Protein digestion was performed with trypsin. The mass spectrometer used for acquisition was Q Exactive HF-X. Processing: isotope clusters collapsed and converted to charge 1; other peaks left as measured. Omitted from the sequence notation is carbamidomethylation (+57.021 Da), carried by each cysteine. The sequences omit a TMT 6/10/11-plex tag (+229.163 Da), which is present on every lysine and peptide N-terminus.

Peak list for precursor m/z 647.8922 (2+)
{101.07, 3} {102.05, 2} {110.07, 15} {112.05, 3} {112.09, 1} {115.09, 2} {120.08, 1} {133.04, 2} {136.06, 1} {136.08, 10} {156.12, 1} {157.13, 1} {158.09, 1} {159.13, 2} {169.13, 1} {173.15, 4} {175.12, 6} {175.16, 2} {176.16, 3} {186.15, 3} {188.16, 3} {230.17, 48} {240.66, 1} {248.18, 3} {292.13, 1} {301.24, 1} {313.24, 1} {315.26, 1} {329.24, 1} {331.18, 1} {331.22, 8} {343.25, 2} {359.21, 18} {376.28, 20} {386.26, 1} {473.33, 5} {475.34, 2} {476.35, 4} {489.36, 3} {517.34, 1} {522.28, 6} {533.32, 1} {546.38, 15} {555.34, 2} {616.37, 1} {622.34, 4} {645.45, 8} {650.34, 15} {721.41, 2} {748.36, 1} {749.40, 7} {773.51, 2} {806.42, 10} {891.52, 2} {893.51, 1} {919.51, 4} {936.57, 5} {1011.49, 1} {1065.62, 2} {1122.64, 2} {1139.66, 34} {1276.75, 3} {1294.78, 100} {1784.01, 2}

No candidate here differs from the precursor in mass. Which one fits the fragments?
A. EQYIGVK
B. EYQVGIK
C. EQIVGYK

Answer: B, EYQVGIK.

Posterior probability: 99%
Ions assigned: 1294.78 -> precursor; 230.17 -> whole tag; 376.28 -> y1; 359.21 -> b1; 650.34 -> b3; 546.38 -> y3; 136.08 -> Imm-Y; 806.42 -> b5; 331.22 -> a1; 645.45 -> y4; 749.40 -> b4; 522.28 -> b2; 936.57 -> y6; 919.51 -> b6; 622.34 -> a3; 489.36 -> y2; 101.07 -> Imm-Q; 773.51 -> y5; 721.41 -> a4; 102.05 -> Imm-E; 891.52 -> a6